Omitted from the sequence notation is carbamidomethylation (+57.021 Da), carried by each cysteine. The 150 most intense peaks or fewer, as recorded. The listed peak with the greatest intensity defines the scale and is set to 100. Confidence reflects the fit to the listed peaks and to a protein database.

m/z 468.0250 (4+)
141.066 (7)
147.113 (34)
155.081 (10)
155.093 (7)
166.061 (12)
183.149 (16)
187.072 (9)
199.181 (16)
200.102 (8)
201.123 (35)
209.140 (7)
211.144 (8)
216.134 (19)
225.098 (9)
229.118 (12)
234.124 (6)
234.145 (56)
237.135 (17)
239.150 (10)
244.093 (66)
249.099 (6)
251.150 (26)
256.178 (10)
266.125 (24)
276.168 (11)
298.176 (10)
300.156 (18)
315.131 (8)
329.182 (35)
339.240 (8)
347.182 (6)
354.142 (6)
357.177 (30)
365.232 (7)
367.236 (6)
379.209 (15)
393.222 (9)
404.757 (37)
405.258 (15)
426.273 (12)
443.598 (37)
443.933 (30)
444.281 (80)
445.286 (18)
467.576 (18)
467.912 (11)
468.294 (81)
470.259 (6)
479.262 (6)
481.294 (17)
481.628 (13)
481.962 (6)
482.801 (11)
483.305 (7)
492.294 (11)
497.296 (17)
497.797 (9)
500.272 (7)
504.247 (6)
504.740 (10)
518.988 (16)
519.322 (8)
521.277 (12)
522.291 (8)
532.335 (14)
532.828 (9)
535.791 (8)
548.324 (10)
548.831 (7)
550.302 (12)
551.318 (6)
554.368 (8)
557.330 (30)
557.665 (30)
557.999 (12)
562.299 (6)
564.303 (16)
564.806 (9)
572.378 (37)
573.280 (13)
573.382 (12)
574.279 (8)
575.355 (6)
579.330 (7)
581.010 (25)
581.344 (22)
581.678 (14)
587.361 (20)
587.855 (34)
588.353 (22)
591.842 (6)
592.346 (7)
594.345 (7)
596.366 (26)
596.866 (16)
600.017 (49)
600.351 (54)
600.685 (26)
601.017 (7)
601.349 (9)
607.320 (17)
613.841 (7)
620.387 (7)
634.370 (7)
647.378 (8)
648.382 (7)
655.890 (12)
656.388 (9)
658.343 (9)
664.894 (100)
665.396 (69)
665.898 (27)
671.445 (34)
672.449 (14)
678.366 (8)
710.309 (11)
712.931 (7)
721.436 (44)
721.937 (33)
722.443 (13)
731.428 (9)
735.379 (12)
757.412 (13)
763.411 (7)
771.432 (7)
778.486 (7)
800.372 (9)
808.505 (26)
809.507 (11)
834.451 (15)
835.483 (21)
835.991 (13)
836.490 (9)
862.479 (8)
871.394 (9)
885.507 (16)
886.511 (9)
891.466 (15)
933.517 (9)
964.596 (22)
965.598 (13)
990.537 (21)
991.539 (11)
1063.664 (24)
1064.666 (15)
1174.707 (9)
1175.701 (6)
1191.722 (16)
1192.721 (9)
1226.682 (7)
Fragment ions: 147.113 = y1 | 234.145 = y2 | 444.281 = y4 | 572.378 = y5 | 671.445 = y6 | 808.505 = y7 | 404.757 = y7²⁺ | 964.596 = y9 | 482.801 = y9²⁺ | 1063.664 = y10 | 532.335 = y10²⁺ | 1191.722 = y11 | 596.366 = y11²⁺ | 664.894 = y12²⁺ | 443.598 = y12³⁺ | 721.436 = y13²⁺ | 481.294 = y13³⁺ | 518.988 = y14³⁺ | 557.330 = y15³⁺ | 581.010 = y16³⁺ | 600.017 = y17³⁺ | 200.102 = b3 | 315.131 = b4 | 216.134 = y2-H2O | 426.273 = y4-H2O | 554.368 = y5-H2O | 587.361 = y11-H2O²⁺ | 587.855 = y11-NH3²⁺ | 655.890 = y12-H2O²⁺ | 522.291 = b11-H2O²⁺ | 183.149 = internal-PI-CO | 187.072 = internal-AD | 201.123 = internal-IS | 209.140 = internal-VH-CO | 211.144 = internal-PI | 229.118 = internal-DI | 237.135 = internal-VH | 244.093 = internal-GAD | 251.150 = internal-IH | 266.125 = internal-HQ | 298.176 = internal-PIS | 300.156 = internal-ADI | 339.240 = internal-KPI | 357.177 = internal-GADI | 365.232 = internal-HVK | 379.209 = internal-IHQ | 393.222 = internal-VGVH | 479.262 = internal-DIIH | 492.294 = internal-IIHQ | 405.258 = y7²⁺ M+1 | 443.933 = y12³⁺ M+1 | 445.286 = y4 M+1 | 481.628 = y13³⁺ M+1 | 481.962 = y13³⁺ M+2 | 483.305 = y9²⁺ M+1 | 519.322 = y14³⁺ M+1 | 557.665 = y15³⁺ M+1 | 557.999 = y15³⁺ M+2 | 573.382 = y5 M+1 | 581.344 = y16³⁺ M+1 | 581.678 = y16³⁺ M+2 | 588.353 = y11-NH3²⁺ M+1 | 596.866 = y11²⁺ M+1 | 600.351 = y17³⁺ M+1 | 600.685 = y17³⁺ M+2 | 601.017 = y17³⁺ M+3 | 656.388 = y12-H2O²⁺ M+1 | 665.396 = y12²⁺ M+1 | 665.898 = y12²⁺ M+2 | 672.449 = y6 M+1 | 721.937 = y13²⁺ M+1 | 722.443 = y13²⁺ M+2 | 809.507 = y7 M+1 | 965.598 = y9 M+1 | 1064.666 = y10 M+1 | 1192.721 = y11 M+1
Likeliest peptide: AGADIIHQVGVHVKPISK
Estimated probability: 0.99
Modified residues: none; Chemical formula: C84H141N25O23; Calculated monoisotopic mass: 1868.0632 Da; Precursor error: +4.1 ppm; Share of listed intensity explained: 68%; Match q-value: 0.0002; Neutral mass: 1868.071 Da; Order not shown by the fragments: G10-V11, P15-I16

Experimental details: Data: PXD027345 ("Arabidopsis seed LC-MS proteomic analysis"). Organism(s): Arabidopsis thaliana. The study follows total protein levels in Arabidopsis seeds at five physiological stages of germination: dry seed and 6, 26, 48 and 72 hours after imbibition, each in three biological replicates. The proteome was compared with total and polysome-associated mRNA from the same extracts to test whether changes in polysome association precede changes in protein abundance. Conditions of this sample: strain: Columbia-0; material: germinating seeds; genotype: wild type; extract: total protein, chloroform/methanol precipitation, tryptic digest. Protease: trypsin. Spectra were recorded on Q Exactive HF using HCD fragmentation.